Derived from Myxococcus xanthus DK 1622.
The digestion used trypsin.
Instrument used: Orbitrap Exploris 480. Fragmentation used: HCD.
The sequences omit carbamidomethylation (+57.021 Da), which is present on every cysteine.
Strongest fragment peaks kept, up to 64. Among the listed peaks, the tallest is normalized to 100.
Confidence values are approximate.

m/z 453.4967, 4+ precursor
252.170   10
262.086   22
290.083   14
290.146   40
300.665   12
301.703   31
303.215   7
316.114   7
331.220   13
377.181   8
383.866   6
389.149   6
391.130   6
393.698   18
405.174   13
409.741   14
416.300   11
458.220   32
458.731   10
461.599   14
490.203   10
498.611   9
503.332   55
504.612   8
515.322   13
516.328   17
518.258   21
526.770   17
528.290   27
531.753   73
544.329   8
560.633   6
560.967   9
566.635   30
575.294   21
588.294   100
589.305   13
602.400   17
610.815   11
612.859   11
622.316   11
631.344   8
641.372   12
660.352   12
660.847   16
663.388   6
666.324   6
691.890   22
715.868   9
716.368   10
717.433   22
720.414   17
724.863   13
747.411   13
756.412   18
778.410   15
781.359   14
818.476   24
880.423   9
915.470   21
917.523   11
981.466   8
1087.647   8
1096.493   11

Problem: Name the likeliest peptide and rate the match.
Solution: IDAETGHGLVTDVSLKR
Estimated confidence: 99%

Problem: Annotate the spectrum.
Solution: [(252.17, "y4++"), (301.70, "y5++"), (303.22, "y2+"), (316.11, "internal DAE"), (409.74, "y7++"), (416.30, "y3+"), (461.60, "y13+++"), (503.33, "y4+"), (504.61, "y14+++"), (528.29, "y15+++"), (544.33, "y10++"), (566.64, "y16+++"), (602.40, "y5+"), (612.86, "y11++"), (641.37, "y12++"), (691.89, "y13++"), (717.43, "y6+"), (747.41, "y14-H2O++"), (756.41, "y14++"), (781.36, "b8+"), (818.48, "y7+"), (1087.65, "y10+")]
Probably mixed in: VTCEVAPHHFILDDR, charge 4, m/z 452.97; its peaks: y2+ 290.15, y3+ 405.17, y4+ 518.26, y5+ 631.34, y6+ 778.41, y7+ 915.47